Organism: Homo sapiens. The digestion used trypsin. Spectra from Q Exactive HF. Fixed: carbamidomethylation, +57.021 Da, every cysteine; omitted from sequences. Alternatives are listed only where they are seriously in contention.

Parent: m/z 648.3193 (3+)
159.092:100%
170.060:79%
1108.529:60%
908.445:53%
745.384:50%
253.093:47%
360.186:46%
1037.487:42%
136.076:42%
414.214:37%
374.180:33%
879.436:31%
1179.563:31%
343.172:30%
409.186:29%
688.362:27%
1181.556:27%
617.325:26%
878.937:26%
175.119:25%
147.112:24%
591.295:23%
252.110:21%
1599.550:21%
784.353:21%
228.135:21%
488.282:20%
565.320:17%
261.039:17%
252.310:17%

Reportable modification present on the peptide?
Yes. Mods: acetylation on K3.

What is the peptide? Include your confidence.
WGK[+42.0106]VGGHAAEYGAEALER
How sure: confident, 99%
Alternative assignments: nothing close

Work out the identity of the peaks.
136.076 immonium Y
159.092 immonium W
175.119 y1
228.135 internal GK[+42.0106]
252.110 internal GGH
374.180 b7-17^2
409.186 internal HAAE
414.214 b3
488.282 y4
617.325 y5
688.362 y6
745.384 y7
878.937 y17^2
879.436 y17^2 M+1
908.445 y8
1037.487 y9
1108.529 y10
1179.563 y11

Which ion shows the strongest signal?
The annotation at m/z 159.092 is immonium W, which stands for the immonium ion of tryptophan.